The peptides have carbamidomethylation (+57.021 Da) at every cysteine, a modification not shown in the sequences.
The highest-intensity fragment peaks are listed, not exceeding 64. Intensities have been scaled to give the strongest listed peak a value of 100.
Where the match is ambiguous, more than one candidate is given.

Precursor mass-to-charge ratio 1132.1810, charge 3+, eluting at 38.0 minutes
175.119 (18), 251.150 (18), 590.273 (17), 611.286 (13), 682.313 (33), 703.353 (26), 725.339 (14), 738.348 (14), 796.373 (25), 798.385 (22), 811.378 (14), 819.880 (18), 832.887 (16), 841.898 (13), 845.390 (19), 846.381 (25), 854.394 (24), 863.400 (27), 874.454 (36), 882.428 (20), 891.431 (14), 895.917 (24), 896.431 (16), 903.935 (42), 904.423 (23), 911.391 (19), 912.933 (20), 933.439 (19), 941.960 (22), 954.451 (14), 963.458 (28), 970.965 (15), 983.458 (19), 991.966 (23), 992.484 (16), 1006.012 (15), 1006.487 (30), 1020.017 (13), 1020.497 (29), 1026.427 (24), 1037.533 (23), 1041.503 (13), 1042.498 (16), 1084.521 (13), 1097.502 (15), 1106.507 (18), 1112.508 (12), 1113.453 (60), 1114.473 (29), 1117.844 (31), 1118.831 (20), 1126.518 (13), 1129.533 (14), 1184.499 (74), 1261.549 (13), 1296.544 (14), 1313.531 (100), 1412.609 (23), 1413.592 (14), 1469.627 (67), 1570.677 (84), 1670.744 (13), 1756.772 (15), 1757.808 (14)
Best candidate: LHSHDIK(carb)YGSGSGQQSVTGVEASDDANSYWR
P(correct): 0.90
Modifications: carbamylation on K7
Chemical formula: C143H212N44O53
Calculated mass: 3393.5246 Da
Precursor error: -1.0 ppm
Intensity explained: 62%
Bond coverage: 18 of 30
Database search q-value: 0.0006
Source protein: Stromal cell-derived factor 2-like protein 1 (SDF2L1, Q9HCN8)
Organism: Homo sapiens
Observed mass: 3393.521 Da
Residues whose order the peaks leave open: L1-H2, S3-D5, Y8-Q15, S28-W30
Peaks accounted for: y1 (175.12); y4 (611.29); y5 (725.34); y6 (796.37); y7 (911.39); y8 (1026.43); y9 (1113.45); y10 (1184.50); y11 (1313.53); y12 (1412.61); y13 (1469.63); y14 (1570.68); y16 (1756.77); b2 (251.15); b5 (590.27); b6 (703.35); b7 (874.45); b15(2+) (819.88); b16(2+) (863.40); b17(2+) (912.93); b18(2+) (963.46); b19(2+) (991.97); b20(2+) (1041.50); b8-NH3 (1020.50); b15-NH3(2+) (811.38); b16-H2O(2+) (854.39); b17-H2O(2+) (903.94); b17-NH3(2+) (904.42); b18-H2O(2+) (954.45); b19-NH3(2+) (983.46); b21-NH3(2+) (1097.50); precursor-NH3(3+) (1126.52)

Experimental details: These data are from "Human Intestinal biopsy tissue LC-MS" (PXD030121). The analysed material came from Homo sapiens. Sample details: material: colon biopsy tissue; clinical group: severe ulcerative colitis; treatment: none (no infliximab history). The enzyme used for digestion was trypsin. Precursors were fragmented using HCD; instrument: Orbitrap Exploris 480.